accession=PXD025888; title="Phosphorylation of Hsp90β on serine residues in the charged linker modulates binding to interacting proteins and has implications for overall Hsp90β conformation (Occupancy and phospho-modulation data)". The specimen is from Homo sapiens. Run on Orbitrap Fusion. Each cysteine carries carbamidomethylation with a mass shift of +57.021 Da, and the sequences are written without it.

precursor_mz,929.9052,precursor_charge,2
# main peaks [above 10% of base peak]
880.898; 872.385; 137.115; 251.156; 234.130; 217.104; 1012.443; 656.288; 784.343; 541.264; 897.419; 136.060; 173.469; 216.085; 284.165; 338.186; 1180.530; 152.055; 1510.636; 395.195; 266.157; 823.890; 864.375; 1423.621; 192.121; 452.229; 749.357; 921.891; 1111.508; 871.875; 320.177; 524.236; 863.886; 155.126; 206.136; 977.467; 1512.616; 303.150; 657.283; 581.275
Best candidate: NK[+8.0142]SNES[+79.9663]VDIQDQEEK[+8.0142]
Match confidence: 99%
Molecular formula: C58[13C]12H116N17[15N]4O35P
Calculated mass: 1857.7964 Da
Error: -0.3 ppm
Explained intensity: 72%
Protein match: Telomere-associated protein RIF1 (RIF1, Q5UIP0)
Position in protein: 1574-1588
Taxon: Homo sapiens
Precursor neutral mass: 1857.796 Da
Fragment assignments: 137.115 y1-H2O, 155.126 y1, 234.130 b2-NH3, 251.156 b2, 266.157 y2-H2O, 284.165 y2, 320.177 b3-H2O, 338.186 b3, 395.195 y3-H2O, 452.229 b4, 524.236 y4-NH3, 541.264 y4, 581.275 b5, 656.288 y5, 657.283 y5 M+1, 749.357 b7-H3PO4, 784.343 y6, 823.890 y14-H3PO4++, 864.375 b8-H3PO4, 880.898 prec-H3PO4++, 897.419 y7, 977.467 b9-H3PO4, 1012.443 y8, 1111.508 y9, 1180.530 y10-H3PO4, 1423.621 y12-H3PO4, 1510.636 y13-H3PO4